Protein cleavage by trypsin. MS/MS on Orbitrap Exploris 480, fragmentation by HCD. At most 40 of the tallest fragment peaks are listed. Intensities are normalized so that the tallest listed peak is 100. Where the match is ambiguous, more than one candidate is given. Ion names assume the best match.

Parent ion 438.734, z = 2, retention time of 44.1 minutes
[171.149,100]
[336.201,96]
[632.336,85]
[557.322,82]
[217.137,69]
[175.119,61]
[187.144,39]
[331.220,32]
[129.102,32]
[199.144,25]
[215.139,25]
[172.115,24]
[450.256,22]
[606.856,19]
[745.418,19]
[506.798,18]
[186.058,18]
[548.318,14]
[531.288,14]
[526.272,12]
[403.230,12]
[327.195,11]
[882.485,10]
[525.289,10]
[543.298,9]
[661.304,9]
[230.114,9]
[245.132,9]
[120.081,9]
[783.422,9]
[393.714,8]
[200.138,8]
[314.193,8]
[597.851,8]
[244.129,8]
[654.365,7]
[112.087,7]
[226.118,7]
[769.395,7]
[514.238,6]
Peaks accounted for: y1 = 175.119; y3 = 403.230; y4 = 531.288; y5 = 632.336; y6 = 745.418; b2 = 245.132; a2 = 217.137; imm R-NH3 = 112.087
Suggested sequence: MITQIDR - 98%
Modifications: none | Chemical formula: C36H65N11O12S | Calculated mass: 875.4535 Da | Explained intensity: 28% | Cleavages seen: 5 of 6 | Measured neutral mass: 875.453 Da | Order taken from the database: I5-D6